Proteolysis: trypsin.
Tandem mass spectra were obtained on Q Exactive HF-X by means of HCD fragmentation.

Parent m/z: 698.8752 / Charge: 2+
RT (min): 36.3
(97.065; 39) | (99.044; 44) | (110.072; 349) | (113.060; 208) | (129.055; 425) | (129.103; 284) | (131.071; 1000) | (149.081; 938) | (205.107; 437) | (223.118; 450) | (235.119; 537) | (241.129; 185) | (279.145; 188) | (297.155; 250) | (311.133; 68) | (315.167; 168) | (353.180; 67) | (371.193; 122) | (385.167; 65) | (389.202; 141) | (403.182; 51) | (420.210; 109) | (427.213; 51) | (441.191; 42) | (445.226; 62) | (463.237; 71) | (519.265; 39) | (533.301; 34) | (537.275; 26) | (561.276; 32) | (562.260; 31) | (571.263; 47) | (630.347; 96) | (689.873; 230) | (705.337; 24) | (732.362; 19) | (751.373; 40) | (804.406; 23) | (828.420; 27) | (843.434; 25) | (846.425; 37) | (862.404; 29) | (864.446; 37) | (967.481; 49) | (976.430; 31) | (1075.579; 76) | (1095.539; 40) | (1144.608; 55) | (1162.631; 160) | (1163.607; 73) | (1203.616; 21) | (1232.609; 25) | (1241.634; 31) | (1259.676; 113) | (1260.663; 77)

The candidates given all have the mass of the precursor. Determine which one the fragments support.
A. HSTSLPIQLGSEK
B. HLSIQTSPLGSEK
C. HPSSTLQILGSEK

(C)
Matched b and y ions by option: 5 for A, 5 for B and 8 for C.

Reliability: 99%
Marked peaks:
110.072 imm H
129.103 y(1)-H2O
235.119 b(2)
389.202 int. SSTL
403.182 y(4)-NH3
420.210 y(4)
533.301 y(5)
630.347 y(12)^2
689.873 precursor-H2O^2
751.373 b(7)
864.446 b(8)
1144.608 y(11)-H2O
1162.631 y(11)
1232.609 b(12)-H2O
1259.676 y(12)